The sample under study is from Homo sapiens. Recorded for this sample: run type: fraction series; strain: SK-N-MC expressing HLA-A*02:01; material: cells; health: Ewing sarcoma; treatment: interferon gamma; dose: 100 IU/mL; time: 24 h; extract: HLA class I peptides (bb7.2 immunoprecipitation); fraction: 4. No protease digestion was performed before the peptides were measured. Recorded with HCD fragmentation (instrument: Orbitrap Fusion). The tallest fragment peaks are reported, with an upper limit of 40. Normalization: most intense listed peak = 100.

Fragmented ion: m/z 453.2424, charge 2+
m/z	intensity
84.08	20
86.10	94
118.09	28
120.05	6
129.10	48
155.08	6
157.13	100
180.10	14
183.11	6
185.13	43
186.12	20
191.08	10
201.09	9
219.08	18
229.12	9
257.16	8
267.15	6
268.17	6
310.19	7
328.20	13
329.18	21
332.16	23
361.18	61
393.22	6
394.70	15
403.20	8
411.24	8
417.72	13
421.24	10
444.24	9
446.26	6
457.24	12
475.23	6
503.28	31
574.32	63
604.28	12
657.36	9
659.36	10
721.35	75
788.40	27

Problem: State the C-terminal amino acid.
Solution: Valine (V)

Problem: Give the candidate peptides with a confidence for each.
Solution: ALM(+15.99)AGKAEV, probability 0.99

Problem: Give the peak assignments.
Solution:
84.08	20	immonium K-NH3
86.10	94	immonium L/I
118.09	28	y1
120.05	6	none
129.10	48	none
155.08	6	none
157.13	100	a2
180.10	14	none
183.11	6	none
185.13	43	b2
186.12	20	internal-GK
191.08	10	internal-M(+15.99)A-CO
201.09	9	internal-AE
219.08	18	internal-M(+15.99)A
229.12	9	y2-H2O
257.16	8	internal-AGK
267.15	6	none
268.17	6	b3-CH4SO
310.19	7	none
328.20	13	internal-AGKA
329.18	21	y7-CH4SO^2
332.16	23	b3
361.18	61	y7^2
393.22	6	none
394.70	15	b8^2
403.20	8	b4
411.24	8	none
417.72	13	y8^2
421.24	10	parent-CH4SO^2
444.24	9	parent-H2O^2
446.26	6	y4
457.24	12	none
475.23	6	none
503.28	31	y5
574.32	63	y6
604.28	12	none
657.36	9	y7-CH4SO
659.36	10	b7
721.35	75	y7
788.40	27	b8

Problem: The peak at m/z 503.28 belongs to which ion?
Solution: What appears at m/z 503.28 is y5, namely the last 5 residues (GKAEV), charge 1+.

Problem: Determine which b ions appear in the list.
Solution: b2, b3, b4, b7 and b8.

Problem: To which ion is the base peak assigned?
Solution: Ion a2 is the peak at m/z 157.13: the first 2 residues (AL), charge 1+, minus CO.

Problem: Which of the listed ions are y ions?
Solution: y1, y4, y5, y6, y7 and y8.